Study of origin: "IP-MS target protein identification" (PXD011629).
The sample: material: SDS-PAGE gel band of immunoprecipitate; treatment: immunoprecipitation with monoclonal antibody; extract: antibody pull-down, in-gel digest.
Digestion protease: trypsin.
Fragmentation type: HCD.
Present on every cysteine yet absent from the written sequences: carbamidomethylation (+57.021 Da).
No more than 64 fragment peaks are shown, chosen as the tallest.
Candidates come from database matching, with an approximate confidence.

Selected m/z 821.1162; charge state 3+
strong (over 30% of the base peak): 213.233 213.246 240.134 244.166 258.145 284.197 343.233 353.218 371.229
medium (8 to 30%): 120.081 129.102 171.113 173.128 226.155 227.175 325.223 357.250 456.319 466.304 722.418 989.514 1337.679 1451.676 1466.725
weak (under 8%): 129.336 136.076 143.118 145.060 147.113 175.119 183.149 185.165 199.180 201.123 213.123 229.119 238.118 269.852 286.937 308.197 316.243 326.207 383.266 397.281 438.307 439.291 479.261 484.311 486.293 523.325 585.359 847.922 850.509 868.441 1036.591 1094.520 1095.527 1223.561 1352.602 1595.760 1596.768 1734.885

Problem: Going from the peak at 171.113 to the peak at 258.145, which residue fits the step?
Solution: The gap comes to 87.032. The residue that fits is serine (S), residue mass 87.032.

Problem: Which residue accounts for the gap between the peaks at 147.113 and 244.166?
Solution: gap=97.053; residue=proline (P); residue mass=97.053

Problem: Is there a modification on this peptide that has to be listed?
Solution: No, none.

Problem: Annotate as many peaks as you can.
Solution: y1 +K 147.11, y2 +P 244.17, y3 +I 357.25, y4 +E 486.29, y5 +V 585.36, y6 +H 722.42, y7 +K 850.51, y8 +W 1036.59, y11 +GED 1337.68, y12 +E 1466.73, y13 +E 1595.76, y14^2 +V 847.92, y17^2 +GLI 989.51, b2 +LG 171.11, b3 +S 258.15, b4 +L 371.23, b5 +I 484.31, y1-H2O 129.10, y2-H2O 226.16, b3-H2O 240.13, b4-H2O 353.22, b5-H2O 466.30, b6-H2O 523.33, a2 143.12, a4 343.23, a5 456.32, internal-GS 145.06, internal-SL-CO 173.13, internal-LI-CO 199.18, internal-SL 201.12, internal-LI 227.18, internal-VE 229.12, internal-LIG 284.20, internal-GLIV 383.27, internal-LIGL 397.28, internal-HVEI 479.26, y13 iso1 1596.77

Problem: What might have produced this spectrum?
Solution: LGSLIGLIVEEGEDWKHVEIPK
P(correct): 0.99
Runners-up: none